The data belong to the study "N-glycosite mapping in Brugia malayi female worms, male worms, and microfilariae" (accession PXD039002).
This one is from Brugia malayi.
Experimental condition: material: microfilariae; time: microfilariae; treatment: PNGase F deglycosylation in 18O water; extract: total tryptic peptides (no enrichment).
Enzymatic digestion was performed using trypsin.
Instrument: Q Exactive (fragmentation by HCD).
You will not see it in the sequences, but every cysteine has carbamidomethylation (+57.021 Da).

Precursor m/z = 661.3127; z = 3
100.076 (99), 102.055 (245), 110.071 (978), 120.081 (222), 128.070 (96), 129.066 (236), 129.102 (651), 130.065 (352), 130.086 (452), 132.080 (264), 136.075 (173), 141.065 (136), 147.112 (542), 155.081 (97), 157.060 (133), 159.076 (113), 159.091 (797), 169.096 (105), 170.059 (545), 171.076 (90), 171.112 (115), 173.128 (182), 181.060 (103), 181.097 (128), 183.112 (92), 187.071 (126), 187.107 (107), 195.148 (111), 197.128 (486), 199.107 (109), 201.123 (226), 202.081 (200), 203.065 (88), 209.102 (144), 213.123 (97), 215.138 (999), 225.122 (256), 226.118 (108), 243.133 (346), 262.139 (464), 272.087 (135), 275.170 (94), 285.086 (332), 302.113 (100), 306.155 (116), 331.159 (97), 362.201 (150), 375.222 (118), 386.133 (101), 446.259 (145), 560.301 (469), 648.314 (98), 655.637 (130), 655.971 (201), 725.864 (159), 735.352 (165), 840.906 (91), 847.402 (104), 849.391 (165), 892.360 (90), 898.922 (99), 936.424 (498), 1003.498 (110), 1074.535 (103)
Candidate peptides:
  WDETPAHAAGVDATPTSGAK (strong, 90%)
Mods: none | Formula: C85H128N24O31 | Precursor mass error: -0.7 ppm | Backbone bonds with an ion: 9 of 19 | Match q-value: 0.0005 | Precursor neutral mass: 1980.916 Da
Peak labels:
100.076 99 unknown
102.055 245 imm. E
110.071 978 imm. H
120.081 222 unknown
128.070 96 unknown
129.066 236 unknown
129.102 651 y1-H2O
130.065 352 unknown
130.086 452 y1-NH3
132.080 264 unknown
136.075 173 unknown
141.065 136 unknown
147.112 542 y1
155.081 97 unknown
157.060 133 unknown
159.076 113 unknown
159.091 797 imm. W
169.096 105 unknown
170.059 545 unknown
171.076 90 unknown
171.112 115 unknown
173.128 182 unknown
181.060 103 unknown
181.097 128 unknown
183.112 92 unknown
187.071 126 unknown
187.107 107 unknown
195.148 111 unknown
197.128 486 unknown
199.107 109 unknown
201.123 226 y2-NH3
202.081 200 unknown
203.065 88 unknown
209.102 144 unknown
213.123 97 unknown
215.138 999 unknown
225.122 256 unknown
226.118 108 unknown
243.133 346 unknown
262.139 464 unknown
272.087 135 unknown
275.170 94 y3
285.086 332 unknown
302.113 100 b2
306.155 116 internal-PAH
331.159 97 unknown
362.201 150 y4
375.222 118 unknown
386.133 101 unknown
446.259 145 unknown
560.301 469 y6
648.314 98 unknown
655.637 130 p-NH3(3+)
655.971 201 p-NH3(3+)+i
725.864 159 y16(2+)
735.352 165 unknown
840.906 91 y18(2+)
847.402 104 y9
849.391 165 unknown
892.360 90 unknown
898.922 99 unknown
936.424 498 unknown
1003.498 110 y11
1074.535 103 y12